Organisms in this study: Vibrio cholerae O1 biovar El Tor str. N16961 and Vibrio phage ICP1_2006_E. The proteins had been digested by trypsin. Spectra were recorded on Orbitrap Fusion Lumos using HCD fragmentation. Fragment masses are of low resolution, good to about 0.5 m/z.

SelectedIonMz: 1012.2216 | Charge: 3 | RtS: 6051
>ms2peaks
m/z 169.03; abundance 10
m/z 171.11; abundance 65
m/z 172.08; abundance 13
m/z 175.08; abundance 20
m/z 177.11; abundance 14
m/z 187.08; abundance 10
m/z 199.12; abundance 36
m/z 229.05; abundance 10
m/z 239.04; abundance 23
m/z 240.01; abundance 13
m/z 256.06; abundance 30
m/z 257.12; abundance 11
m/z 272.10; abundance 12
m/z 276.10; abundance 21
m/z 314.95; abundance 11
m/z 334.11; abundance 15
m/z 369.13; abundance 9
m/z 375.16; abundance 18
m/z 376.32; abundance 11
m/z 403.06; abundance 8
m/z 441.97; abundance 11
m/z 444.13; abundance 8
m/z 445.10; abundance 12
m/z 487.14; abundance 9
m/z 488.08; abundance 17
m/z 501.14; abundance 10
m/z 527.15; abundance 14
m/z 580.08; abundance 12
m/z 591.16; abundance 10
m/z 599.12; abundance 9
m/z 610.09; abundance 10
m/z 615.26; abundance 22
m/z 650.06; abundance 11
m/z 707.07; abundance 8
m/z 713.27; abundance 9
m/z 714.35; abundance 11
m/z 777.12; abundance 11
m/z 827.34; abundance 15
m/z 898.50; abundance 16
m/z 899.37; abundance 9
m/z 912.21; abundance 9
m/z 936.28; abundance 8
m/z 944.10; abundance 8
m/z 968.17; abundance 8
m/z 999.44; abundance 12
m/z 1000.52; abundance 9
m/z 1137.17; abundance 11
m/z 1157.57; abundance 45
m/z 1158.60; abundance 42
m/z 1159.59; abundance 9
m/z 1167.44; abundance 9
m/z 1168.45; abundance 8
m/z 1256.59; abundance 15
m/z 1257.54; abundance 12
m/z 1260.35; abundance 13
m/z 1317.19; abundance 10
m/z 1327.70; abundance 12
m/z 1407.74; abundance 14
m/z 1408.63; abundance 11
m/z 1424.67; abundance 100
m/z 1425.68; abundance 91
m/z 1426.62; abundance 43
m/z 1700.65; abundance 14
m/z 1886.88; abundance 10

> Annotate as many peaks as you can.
{"y_1": 175.08, "y_4": 501.14, "y_5": 615.26, "y_6": 714.35, "y_7": 827.34, "y_8": 898.50, "y_9": 999.44, "y_11": 1157.57, "y_12": 1256.59, "y_13": 1327.70, "y_14": 1424.67, "y_14^2": 713.27, "y_15^2": 777.12, "y_23^2": 1260.35, "b_2": 199.12, "b_3": 256.06, "b_4": 403.06, "b_18^2": 968.17, "y_14-17": 1407.74, "a_2": 171.11, "a_4": 375.16, "b_25^2 or y_24^2": 1317.19, "y_8 iso1": 899.37, "y_9 iso1": 1000.52, "y_12 iso1": 1257.54, "y_14-17 iso1": 1408.63, "y_14 iso1": 1425.68}

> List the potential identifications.
  VVGFIDDQQFGEFKPAVGTTALVNVVKR (confidence 99%)

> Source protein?
Uncharacterized protein ORF123 (ORF123, F1D1E6, Vibrio phage), residues 52 to 79.

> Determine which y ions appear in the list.
y1, y4, y5, y6, y7, y8, y9, y11, y12, y13, y14, y15 and y23.

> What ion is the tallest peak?
m/z 1424.67 corresponds to y_14, i.e. the last 14 residues (PAVGTTALVNVVKR), charge 1+.